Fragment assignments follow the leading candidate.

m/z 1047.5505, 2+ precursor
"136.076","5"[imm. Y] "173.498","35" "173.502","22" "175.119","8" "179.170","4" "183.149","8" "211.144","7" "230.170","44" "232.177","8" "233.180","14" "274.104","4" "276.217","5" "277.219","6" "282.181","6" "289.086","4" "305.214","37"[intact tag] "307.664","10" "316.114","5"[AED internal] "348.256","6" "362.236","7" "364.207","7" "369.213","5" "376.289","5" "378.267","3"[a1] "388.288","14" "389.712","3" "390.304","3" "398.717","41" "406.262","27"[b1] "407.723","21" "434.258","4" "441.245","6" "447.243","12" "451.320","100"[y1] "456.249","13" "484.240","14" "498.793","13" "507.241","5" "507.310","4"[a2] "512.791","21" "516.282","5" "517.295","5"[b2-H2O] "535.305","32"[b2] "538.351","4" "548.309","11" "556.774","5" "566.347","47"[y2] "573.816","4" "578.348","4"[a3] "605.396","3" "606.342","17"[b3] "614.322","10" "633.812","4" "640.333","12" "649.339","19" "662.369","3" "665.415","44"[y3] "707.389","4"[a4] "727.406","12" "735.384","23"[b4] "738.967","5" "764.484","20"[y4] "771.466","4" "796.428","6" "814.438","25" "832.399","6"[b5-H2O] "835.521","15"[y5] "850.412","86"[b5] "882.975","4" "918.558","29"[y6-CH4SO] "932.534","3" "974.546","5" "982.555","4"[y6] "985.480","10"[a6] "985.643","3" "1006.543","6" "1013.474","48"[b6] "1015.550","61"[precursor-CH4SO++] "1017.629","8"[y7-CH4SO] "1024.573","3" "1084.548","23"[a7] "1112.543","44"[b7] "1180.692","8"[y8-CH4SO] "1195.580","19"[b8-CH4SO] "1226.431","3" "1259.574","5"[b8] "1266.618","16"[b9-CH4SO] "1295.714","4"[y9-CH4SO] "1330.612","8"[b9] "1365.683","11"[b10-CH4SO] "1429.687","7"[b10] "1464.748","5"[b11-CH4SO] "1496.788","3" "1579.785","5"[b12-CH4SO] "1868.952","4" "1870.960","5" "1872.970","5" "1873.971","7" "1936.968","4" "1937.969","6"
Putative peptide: [TMTpro]-TEAEDYVM[Oxidation]AVVDK[TMTpro] (99%)
Theoretical neutral mass: 2093.0848 Da; Precursor error: +0.8 ppm; Explained intensity: 58%; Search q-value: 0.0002; Protein match: Microtubule-associated protein 1B (Map1b, P15205)

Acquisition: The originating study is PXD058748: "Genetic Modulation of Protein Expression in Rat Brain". The material is from Rattus norvegicus. Experimental condition: material: whole brain. Enzyme: trypsin. Instrument: Orbitrap Fusion (fragmentation by HCD).